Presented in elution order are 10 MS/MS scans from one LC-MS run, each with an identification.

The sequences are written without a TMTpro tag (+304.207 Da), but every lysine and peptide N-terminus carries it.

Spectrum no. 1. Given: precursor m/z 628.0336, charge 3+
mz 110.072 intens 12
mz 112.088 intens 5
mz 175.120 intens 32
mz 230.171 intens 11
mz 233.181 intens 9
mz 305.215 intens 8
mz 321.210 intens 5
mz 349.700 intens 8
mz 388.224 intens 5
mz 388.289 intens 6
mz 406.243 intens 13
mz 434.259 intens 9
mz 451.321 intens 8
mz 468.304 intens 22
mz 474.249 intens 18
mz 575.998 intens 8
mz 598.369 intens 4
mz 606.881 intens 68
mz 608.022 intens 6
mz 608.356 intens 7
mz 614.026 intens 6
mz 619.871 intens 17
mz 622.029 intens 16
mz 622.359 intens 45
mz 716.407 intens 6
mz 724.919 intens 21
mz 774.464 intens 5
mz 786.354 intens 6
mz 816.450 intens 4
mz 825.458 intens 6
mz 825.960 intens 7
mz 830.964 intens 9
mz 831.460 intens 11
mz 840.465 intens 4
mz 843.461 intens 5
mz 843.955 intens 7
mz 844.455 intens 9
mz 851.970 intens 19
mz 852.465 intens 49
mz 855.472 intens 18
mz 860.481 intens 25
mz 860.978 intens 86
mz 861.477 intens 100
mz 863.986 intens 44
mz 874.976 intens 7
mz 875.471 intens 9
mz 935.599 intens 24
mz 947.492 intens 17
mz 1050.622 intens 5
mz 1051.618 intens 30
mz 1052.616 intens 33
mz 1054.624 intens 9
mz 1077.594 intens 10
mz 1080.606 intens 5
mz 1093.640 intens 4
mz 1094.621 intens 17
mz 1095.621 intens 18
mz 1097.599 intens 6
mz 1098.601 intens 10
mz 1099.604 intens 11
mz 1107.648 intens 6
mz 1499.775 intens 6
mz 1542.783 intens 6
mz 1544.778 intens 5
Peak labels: y1 +R at 175.120, y6 at 935.599, y6++ at 468.304, y7 +D at 1050.622, y8 +G at 1107.648, y12++ at 724.919, b1 +E at 434.259, b5++ at 388.224, b7 +GD at 947.492, b7++ at 474.249, y12-NH3++ at 716.407, precursor-H2O+++ at 622.029, precursor-NH3+++ at 622.359, immonium R-NH3 at 112.088, intact tag at 305.215
Proposed peptide: EAGGRGDASGLKR
Confidence: strong, 90%
Chemical formula: C66[13C]14H138N22[15N]4O25; Theoretical neutral mass: 1881.0678 Da; Matched intensity: 23%

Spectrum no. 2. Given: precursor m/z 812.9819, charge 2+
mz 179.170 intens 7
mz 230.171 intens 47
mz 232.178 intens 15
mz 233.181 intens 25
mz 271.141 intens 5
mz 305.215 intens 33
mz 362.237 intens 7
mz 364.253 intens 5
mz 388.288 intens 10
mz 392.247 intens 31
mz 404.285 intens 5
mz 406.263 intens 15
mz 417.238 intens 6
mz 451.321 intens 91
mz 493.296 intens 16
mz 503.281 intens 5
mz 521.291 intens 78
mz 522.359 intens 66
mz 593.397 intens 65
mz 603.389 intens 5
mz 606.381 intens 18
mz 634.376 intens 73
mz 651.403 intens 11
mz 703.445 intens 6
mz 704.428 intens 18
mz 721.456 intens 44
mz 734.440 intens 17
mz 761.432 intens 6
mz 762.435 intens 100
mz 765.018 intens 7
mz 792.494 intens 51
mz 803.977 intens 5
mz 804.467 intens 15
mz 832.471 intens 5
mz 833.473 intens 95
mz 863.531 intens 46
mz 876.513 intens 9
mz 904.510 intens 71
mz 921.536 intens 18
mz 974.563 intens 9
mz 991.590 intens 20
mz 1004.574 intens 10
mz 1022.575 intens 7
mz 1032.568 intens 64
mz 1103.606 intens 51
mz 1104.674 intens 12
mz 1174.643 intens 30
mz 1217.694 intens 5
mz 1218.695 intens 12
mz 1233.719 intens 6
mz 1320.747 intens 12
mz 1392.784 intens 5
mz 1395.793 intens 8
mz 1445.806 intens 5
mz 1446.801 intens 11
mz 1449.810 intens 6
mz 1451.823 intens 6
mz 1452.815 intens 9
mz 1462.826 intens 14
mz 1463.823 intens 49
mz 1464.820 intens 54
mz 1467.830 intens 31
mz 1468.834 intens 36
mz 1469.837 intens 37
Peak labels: y1 +K at 451.321, y2 +A at 522.359, y3 +A at 593.397, y4 +Q at 721.456, y5 +A at 792.494, y6 +A at 863.531, y7 +Q at 991.590, y8 +L at 1104.674, y9 +E at 1233.719, b1 +S at 392.247, b2 +E at 521.291, b3 +L at 634.376, b4 +Q at 762.435, b5 +A at 833.473, b6 +A at 904.510, b7 +Q at 1032.568, b8 +A at 1103.606, b9 +A at 1174.643, y4-H2O at 703.445, y4-NH3 at 704.428, y7-NH3 at 974.563, b2-H2O at 503.281, a1 at 364.253, a2 at 493.296, a3 at 606.381, a4 at 734.440, a6 at 876.513, a7 at 1004.574, precursor-H2O++ at 803.977, precursor-NH3++ at 804.467, internal-QAA at 271.141, intact tag at 305.215
Proposed peptide: SELQAAQAAK
Confidence: very strong, 99%
Chemical formula: C58[13C]14H123N15[15N]4O22; Theoretical neutral mass: 1623.9441 Da; Matched intensity: 70%

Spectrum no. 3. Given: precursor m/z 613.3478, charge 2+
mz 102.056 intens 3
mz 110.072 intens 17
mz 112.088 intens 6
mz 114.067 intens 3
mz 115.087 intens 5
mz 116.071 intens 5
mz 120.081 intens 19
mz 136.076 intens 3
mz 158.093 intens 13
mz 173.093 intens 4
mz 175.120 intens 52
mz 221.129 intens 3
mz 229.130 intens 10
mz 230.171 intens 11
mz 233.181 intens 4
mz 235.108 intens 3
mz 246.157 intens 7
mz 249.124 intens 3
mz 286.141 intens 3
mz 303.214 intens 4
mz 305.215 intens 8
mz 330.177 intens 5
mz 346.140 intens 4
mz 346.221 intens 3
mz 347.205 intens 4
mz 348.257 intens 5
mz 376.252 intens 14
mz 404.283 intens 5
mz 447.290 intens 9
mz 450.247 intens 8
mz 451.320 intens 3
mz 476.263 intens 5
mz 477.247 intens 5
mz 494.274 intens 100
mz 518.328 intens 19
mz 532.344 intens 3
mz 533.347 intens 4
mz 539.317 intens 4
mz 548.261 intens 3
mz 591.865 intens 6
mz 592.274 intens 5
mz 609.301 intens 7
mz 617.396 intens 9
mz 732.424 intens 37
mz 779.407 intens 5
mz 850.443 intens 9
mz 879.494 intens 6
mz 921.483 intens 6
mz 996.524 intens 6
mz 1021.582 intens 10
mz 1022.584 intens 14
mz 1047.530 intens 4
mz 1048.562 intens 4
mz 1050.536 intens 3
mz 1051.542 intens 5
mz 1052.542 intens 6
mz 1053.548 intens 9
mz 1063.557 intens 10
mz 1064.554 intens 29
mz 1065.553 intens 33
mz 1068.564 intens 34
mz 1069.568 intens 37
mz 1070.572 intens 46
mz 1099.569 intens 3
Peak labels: y1 +R at 175.120, y2 +A at 246.157, y3 +T at 347.205, y4 +F at 494.274, y5 +D at 609.301, y7 +AV at 779.407, y8 +A at 850.443, b1 +A at 376.252, b2 +A at 447.290, b3 +A at 518.328, b4 +V at 617.396, b5 +D at 732.424, b6 +F at 879.494, y1-NH3 at 158.093, y2-NH3 at 229.130, y3-NH3 at 330.177, y4-H2O at 476.263, y4-NH3 at 477.247, y5-NH3 at 592.274, a1 at 348.257, internal-TA at 173.093, internal-FT-CO at 221.129, internal-FT at 249.124, internal-AVD at 286.141, immonium R-NH3 at 112.088, immonium F at 120.081, intact tag at 305.215
Proposed peptide: AAAVDFTAR
Confidence: very strong, 99%
Chemical formula: C48[13C]7H89N13[15N]2O16; Theoretical neutral mass: 1224.6787 Da; Matched intensity: 51%

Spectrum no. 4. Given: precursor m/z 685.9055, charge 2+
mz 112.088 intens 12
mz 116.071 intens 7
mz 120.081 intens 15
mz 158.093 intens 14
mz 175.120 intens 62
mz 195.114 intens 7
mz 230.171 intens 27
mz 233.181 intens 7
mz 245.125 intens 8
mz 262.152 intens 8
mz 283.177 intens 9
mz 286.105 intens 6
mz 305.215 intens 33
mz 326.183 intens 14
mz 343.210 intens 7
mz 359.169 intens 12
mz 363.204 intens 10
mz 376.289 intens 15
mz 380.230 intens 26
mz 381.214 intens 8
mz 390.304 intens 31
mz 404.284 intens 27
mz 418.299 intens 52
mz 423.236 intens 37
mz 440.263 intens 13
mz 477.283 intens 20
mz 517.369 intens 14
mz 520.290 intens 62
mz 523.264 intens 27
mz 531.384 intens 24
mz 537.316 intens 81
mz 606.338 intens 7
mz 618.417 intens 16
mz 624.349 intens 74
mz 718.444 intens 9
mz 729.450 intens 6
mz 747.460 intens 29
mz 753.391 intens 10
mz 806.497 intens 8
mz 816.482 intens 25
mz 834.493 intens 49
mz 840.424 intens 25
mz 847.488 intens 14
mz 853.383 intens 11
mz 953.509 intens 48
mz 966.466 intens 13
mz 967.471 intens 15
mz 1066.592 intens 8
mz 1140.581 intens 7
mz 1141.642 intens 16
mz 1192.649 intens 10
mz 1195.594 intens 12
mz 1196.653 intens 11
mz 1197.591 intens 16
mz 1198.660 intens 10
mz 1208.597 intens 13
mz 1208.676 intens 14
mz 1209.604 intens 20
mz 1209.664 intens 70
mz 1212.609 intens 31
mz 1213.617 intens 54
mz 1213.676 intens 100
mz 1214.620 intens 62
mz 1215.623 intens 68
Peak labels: y1 +R at 175.120, y3 +PA at 343.210, y4 +P at 440.263, y5 +P at 537.316, y6 +S at 624.349, y7 +E at 753.391, y8 +S at 840.424, y9 +L at 953.509, b1 +I at 418.299, b2 +L at 531.384, b3 +S at 618.417, b4 +E at 747.460, b5 +S at 834.493, y1-NH3 at 158.093, y3-NH3 at 326.183, y4-NH3 at 423.236, y5-NH3 at 520.290, y6-H2O at 606.338, b4-H2O at 729.450, b5-H2O at 816.482, a1 at 390.304, a5 at 806.497, internal-PP at 195.114, internal-PPPA at 363.204, immonium R-NH3 at 112.088, intact tag at 305.215
Proposed peptide: ILSESPPPAR
Confidence: very strong, 99%
Chemical formula: C55[13C]7H104N14[15N]2O18; Theoretical neutral mass: 1369.7890 Da; Matched intensity: 48%
Probably mixed in: VISNEFNSR/2 at m/z 685.38, with y2 at 262.152, b2 at 517.369, y4 at 523.264, b4 at 718.444, b5 at 847.488, y7 at 853.383, y8 at 966.466

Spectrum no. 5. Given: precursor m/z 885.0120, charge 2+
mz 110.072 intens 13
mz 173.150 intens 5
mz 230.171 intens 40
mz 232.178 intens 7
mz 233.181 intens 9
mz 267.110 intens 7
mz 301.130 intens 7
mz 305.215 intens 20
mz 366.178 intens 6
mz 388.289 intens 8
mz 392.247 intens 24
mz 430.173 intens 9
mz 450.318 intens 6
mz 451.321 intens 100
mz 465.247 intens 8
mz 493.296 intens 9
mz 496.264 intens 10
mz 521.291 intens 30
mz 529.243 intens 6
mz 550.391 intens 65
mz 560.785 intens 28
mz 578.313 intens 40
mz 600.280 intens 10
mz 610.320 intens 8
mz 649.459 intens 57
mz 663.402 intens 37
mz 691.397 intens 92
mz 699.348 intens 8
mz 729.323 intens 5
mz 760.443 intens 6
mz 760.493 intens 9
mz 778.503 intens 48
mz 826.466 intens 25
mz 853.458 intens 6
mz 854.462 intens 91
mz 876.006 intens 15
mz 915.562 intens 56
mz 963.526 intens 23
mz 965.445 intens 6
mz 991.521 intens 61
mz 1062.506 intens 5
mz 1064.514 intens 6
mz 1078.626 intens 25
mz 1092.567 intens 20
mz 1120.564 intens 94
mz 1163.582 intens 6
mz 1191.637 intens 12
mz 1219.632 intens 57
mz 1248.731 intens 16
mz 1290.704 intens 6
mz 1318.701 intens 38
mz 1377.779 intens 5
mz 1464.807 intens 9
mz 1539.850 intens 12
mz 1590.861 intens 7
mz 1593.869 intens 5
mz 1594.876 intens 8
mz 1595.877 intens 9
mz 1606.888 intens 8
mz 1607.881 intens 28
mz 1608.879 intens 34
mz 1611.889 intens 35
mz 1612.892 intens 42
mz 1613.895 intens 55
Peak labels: y1 +K at 451.321, y2 +V at 550.391, y3 +V at 649.459, y4 +E at 778.503, y5 +H at 915.562, y6 +Y at 1078.626, y8 +GL at 1248.731, y9 +E at 1377.779, b1 +S at 392.247, b2 +E at 521.291, b3 +G at 578.313, b4 +L at 691.397, b5 +Y at 854.462, b6 +H at 991.521, b6++ at 496.264, b7 +E at 1120.564, b7++ at 560.785, b8 +V at 1219.632, b8++ at 610.320, b9 +V at 1318.701, y4-H2O at 760.493, a2 at 493.296, a4 at 663.402, a5 at 826.466, a6 at 963.526, a7 at 1092.567, a8 at 1191.637, a9 at 1290.704, precursor-H2O++ at 876.006, internal-HE at 267.110, internal-YH at 301.130, internal-HEV at 366.178, internal-YHE at 430.173, internal-HEVV at 465.247, internal-YHEV at 529.243, immonium H at 110.072, intact tag at 305.215
Proposed peptide: SEGLYHEVVK
Confidence: very strong, 99%
Chemical formula: C68[13C]14H131N15[15N]4O23; Theoretical neutral mass: 1768.0016 Da; Matched intensity: 75%

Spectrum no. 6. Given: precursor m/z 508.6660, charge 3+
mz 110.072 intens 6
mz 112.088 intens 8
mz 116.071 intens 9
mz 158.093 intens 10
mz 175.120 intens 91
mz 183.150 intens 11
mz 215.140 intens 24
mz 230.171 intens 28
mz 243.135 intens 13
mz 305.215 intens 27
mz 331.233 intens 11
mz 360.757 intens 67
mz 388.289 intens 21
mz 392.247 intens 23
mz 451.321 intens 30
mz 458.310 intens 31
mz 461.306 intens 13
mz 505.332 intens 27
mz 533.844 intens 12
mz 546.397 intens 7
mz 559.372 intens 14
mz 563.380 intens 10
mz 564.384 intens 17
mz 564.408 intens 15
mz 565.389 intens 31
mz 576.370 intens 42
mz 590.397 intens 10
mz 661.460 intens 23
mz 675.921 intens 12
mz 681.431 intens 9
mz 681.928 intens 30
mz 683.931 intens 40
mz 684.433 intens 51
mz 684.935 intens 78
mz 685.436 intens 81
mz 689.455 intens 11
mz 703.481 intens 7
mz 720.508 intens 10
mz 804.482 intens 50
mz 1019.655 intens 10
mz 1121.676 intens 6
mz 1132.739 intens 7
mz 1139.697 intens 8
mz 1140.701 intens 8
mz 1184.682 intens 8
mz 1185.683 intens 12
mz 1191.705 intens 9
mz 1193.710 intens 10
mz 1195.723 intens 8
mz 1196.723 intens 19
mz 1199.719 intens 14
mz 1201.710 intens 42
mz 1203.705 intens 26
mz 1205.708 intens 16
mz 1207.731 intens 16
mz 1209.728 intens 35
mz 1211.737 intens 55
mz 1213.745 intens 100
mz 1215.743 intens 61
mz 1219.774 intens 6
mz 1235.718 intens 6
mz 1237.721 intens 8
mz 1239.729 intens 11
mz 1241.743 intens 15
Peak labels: y1 +R at 175.120, y3 +LK at 720.508, y3++ at 360.757, y6 +ALD at 1019.655, y7 +L at 1132.739, b1 +S at 392.247, b2 +L at 505.332, b3 +A at 576.370, b4 +L at 689.455, b5 +D at 804.482, y1-NH3 at 158.093, y2-NH3 at 590.397, y3-NH3 at 703.481, a4 at 661.460, immonium R-NH3 at 112.088, intact tag at 305.215
Proposed peptide: SLALDLKR
Confidence: very strong, 99%
Chemical formula: C56[13C]14H124N14[15N]4O18; Theoretical neutral mass: 1522.9692 Da; Matched intensity: 28%

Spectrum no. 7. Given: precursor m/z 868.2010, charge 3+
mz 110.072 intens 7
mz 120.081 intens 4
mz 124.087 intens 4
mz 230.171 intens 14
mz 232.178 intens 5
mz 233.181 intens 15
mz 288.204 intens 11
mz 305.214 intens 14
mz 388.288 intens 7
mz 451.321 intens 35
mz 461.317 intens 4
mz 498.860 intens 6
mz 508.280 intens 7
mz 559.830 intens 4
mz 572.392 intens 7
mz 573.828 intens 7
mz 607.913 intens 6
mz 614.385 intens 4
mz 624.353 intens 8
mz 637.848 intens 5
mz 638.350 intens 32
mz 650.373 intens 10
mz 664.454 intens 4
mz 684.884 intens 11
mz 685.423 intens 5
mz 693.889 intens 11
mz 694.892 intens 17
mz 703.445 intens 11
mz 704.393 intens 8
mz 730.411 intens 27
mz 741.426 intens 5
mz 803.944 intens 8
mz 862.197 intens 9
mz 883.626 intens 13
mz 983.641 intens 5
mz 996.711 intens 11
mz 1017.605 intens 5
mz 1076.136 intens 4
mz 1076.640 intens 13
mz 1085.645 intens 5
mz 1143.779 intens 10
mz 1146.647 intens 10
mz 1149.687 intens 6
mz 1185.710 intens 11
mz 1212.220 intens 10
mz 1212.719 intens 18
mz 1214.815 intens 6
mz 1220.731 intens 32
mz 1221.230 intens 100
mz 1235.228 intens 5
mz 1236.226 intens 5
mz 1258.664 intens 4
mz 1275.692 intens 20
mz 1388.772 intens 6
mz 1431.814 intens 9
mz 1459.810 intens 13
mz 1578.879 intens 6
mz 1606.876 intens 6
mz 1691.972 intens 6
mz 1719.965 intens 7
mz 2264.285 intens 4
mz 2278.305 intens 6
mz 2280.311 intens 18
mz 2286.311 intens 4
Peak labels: y1 +K at 451.321, y2 +K at 883.626, y3 +L at 996.711, y3++ at 498.860, y4 +F at 1143.779, y4++ at 572.392, y5 +A at 1214.815, y5++ at 607.913, y6++ +I at 664.454, b1 +R at 461.317, b3 +IE at 703.445, b6 +SLN at 1017.605, b7 +E at 1146.647, b7++ at 573.828, b8 +E at 1275.692, b8++ at 638.350, b9 +I at 1388.772, b9++ at 694.892, b10 +A at 1459.810, b10++ at 730.411, b11 +F at 1606.876, b11++ at 803.944, b12 +L at 1719.965, b13++ +K at 1076.640, b8-NH3 at 1258.664, a10 at 1431.814, a11 at 1578.879, a12 at 1691.972, precursor-H2O+++ at 862.197, immonium F at 120.081, intact tag at 305.214
Proposed peptide: RIESLNEEIAFLKK
Confidence: very strong, 99%
Chemical formula: C100[13C]21H203N23[15N]6O32; Theoretical neutral mass: 2601.5676 Da; Matched intensity: 47%

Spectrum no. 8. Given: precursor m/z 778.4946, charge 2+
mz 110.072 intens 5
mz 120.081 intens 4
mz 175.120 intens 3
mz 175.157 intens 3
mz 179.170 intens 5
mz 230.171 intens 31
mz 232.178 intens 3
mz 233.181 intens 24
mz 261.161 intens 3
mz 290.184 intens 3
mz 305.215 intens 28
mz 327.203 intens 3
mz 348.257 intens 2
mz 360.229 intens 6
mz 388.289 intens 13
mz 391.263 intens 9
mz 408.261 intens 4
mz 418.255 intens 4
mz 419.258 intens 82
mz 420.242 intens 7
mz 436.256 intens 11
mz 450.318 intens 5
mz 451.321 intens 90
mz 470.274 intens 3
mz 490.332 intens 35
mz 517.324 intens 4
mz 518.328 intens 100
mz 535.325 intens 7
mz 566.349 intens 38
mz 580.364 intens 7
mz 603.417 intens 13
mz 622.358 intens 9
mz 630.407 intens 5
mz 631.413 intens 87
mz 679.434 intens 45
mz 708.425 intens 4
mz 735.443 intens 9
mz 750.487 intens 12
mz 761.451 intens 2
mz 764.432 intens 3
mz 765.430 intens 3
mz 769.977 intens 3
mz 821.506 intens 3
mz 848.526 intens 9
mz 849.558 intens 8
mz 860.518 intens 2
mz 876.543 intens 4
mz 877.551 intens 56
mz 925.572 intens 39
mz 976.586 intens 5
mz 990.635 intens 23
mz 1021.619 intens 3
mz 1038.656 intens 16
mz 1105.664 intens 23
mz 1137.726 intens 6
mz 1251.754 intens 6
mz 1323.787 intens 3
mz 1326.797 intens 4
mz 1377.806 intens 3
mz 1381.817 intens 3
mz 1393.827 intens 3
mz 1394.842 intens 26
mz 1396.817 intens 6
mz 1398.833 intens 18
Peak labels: y1 +K at 451.321, y2 +D at 566.349, y3 +I at 679.434, y5 +FV at 925.572, y6 +I at 1038.656, y7 +V at 1137.726, b1 +N at 419.258, b2 +V at 518.328, b3 +I at 631.413, b5 +FV at 877.551, b6 +I at 990.635, b7 +D at 1105.664, b4-NH3 at 761.451, b5-NH3 at 860.518, a1 at 391.263, a2 at 490.332, a3 at 603.417, a5 at 849.558, precursor-NH3++ at 769.977, internal-IF at 261.161, internal-VIF at 360.229, immonium F at 120.081, intact tag at 305.215
Proposed peptide: NVIFVIDK
Confidence: very strong, 99%
Chemical formula: C61[13C]14H124N12[15N]4O18; Theoretical neutral mass: 1554.9631 Da; Matched intensity: 72%
Probably mixed in: MVSLLQEK/2 at m/z 778.47, with b2 at 535.325, y2 at 580.364, b3 at 622.358, y3 at 708.425, b4 at 735.443, y4 at 821.506, b5 at 848.526, b6 at 976.586, y6 at 1021.619

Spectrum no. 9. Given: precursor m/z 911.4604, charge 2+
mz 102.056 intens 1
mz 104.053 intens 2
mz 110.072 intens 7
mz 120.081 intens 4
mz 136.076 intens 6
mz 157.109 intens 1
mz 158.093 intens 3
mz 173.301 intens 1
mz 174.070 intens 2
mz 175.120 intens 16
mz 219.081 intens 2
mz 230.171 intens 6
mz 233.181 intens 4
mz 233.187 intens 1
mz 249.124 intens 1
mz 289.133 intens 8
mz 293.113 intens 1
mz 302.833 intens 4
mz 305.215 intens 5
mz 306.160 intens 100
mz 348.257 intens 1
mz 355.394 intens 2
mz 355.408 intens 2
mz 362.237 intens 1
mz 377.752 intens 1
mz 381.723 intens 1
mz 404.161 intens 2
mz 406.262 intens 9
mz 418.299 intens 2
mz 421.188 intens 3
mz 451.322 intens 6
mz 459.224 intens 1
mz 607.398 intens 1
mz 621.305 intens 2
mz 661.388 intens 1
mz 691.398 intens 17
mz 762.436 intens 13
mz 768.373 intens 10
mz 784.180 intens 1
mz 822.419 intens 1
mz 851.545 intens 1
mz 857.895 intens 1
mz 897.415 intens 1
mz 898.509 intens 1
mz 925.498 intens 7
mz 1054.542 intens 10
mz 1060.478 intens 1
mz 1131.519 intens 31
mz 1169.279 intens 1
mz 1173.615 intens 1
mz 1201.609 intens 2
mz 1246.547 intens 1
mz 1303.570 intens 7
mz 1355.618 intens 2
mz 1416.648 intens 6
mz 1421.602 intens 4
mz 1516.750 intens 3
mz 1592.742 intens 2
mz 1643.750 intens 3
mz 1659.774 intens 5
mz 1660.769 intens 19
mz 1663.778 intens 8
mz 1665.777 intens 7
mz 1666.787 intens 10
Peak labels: y1 +R at 175.120, y2 +M at 306.160, y3 +D at 421.188, y5 +TV at 621.305, y6 +F at 768.373, y7 +E at 897.415, y8 +Y at 1060.478, y9 +A at 1131.519, y10 +D at 1246.547, y11 +G at 1303.570, y12 +L at 1416.648, b1 +T at 406.262, b4 +LGD at 691.398, b5 +A at 762.436, b6 +Y at 925.498, b7 +E at 1054.542, b8 +F at 1201.609, b11 +TVD at 1516.750, y1-H2O at 157.109, y1-NH3 at 158.093, y2-NH3 at 289.133, y3-NH3 at 404.161, a8 at 1173.615, internal-FT at 249.124, internal-YE at 293.113, immonium E at 102.056, immonium M at 104.053, immonium F at 120.081, immonium Y at 136.076, intact tag at 305.215
Proposed peptide: TLGDAYEFTVDMR
Confidence: very strong, 99%
Chemical formula: C74[13C]7H125N17[15N]2O26S; Theoretical neutral mass: 1820.8939 Da; Matched intensity: 71%

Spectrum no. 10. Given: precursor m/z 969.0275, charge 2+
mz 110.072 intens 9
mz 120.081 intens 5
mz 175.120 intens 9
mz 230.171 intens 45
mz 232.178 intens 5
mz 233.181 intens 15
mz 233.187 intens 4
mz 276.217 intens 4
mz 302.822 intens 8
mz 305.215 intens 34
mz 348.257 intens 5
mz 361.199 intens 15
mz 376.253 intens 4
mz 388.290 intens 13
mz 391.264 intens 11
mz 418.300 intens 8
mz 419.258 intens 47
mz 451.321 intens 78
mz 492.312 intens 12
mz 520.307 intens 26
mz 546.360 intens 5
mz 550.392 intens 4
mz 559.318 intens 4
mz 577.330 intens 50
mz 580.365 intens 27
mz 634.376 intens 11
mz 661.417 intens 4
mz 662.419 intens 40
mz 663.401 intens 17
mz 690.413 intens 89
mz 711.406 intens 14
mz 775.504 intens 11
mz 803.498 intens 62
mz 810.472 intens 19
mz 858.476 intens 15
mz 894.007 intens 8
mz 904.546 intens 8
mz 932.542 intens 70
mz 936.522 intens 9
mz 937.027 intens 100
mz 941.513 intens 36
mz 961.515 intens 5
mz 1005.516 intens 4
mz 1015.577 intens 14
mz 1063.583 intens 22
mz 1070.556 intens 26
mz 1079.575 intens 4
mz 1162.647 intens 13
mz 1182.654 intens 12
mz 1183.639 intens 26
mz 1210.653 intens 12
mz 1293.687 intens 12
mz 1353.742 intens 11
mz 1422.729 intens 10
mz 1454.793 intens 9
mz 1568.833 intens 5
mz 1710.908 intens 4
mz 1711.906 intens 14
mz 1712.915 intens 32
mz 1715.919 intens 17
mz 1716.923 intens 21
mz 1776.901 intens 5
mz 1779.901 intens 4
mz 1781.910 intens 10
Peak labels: y1 +K at 451.321, y2 +E at 580.365, y3 +M at 711.406, y4 +F at 858.476, y5 +M[Oxidation] at 1005.516, b1 +N at 419.258, b2 +T at 520.307, b3 +G at 577.330, b4 +I at 690.413, b5 +I at 803.498, b6 +E at 932.542, b7 +M[Oxidation] at 1079.575, y5-CH4SO at 941.513, y6-CH4SO at 1070.556, y7-CH4SO at 1183.639, y9-CH4SO at 1353.742, y10-CH4SO at 1454.793, b3-H2O at 559.318, b7-CH4SO at 1015.577, b8-CH4SO at 1162.647, b9-CH4SO at 1293.687, b10-CH4SO at 1422.729, a1 at 391.264, a2 at 492.312, a4 at 662.419, a5 at 775.504, a6 at 904.546, precursor-CH4SO++ at 937.027, immonium F at 120.081, intact tag at 305.215
Proposed peptide: NTGIIEM[Oxidation]FMEK
Confidence: very strong, 98%
Chemical formula: C73[13C]14H143N15[15N]4O25S2; Theoretical neutral mass: 1936.0295 Da; Matched intensity: 69%

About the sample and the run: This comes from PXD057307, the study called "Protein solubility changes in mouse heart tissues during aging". The sample is from Mus musculus. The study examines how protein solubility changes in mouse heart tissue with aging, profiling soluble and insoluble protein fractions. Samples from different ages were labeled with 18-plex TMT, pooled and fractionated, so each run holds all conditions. Conditions of this sample: material: heart tissue; fraction: 31. The proteins underwent trypsin digestion. Mass spectrometer Q Exactive HF, fragmentation HCD.